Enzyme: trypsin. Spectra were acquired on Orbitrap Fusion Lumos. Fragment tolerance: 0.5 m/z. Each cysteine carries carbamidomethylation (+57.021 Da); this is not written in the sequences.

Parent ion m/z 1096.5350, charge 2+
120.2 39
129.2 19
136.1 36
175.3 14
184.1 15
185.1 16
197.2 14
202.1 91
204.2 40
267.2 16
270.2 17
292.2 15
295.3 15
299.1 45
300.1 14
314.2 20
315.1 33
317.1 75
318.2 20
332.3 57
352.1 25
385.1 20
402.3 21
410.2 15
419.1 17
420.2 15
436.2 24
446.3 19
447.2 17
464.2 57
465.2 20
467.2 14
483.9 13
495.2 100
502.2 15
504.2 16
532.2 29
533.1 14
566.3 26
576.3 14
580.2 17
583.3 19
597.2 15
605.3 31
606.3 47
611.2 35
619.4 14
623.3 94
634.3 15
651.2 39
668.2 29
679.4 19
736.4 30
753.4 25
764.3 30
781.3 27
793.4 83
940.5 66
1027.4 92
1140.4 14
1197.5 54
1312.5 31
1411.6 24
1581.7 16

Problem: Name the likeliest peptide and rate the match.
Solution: {"NSDFFGLVDGLSFGIQYQGK": "99%"}

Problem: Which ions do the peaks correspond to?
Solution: Imm-F (120.2), Imm-Y (136.1), b2-H2O (184.1), b2-NH3 (185.1), b2 (202.1), y2 (204.2), b3-H2O (299.1), y3-H2O (314.2), b3 (317.1), y3 (332.3), a4 (436.2), b4 (464.2), b4 isotope (465.2), y4 (495.2), a5 (583.3), y5-H2O (605.3), y5-NH3 (606.3), b5 (611.2), y5 (623.3), b6-NH3 (651.2), b6 (668.2), y6 (736.4), a7 (753.4), b7-NH3 (764.3), b7 (781.3), y7 (793.4), y8 (940.5), y9 (1027.4), y11 (1197.5), y12 (1312.5), y13 (1411.6), y15 (1581.7)

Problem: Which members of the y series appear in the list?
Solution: y2, y3, y4, y5, y6, y7, y8, y9, y11, y12, y13 and y15.

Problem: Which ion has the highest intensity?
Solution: m/z 495.2 is identified as y4, representing the last 4 residues (YQGK), charge 1+.

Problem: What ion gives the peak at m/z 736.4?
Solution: The ion y6 gives the peak at m/z 736.4; it corresponds to the last 6 residues (IQYQGK), charge 1+.